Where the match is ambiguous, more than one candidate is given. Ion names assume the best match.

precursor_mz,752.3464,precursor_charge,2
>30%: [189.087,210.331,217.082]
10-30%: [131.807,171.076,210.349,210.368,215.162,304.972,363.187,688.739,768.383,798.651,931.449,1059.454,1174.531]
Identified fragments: y3 363.187 | y6 768.383 | y7 931.449 | y9 1174.531 | b2 217.082 | a2 189.087
Interpretation: SELDQYYELSEK [probable, 90%]
Chemical formula: C66H98N14O26
Monoisotopic mass: 1502.6777 Da
Bond coverage: 5 of 11
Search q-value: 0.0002
Taxon: Bacillus subtilis
Observed mass: 1502.678 Da

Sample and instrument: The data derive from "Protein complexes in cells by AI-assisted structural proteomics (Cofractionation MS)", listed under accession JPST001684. The sample was obtained from Bacillus subtilis subsp. subtilis str. 168. Experimental condition: strain: 168. The proteins were cleaved with trypsin. Mass spectrometer used: Q Exactive.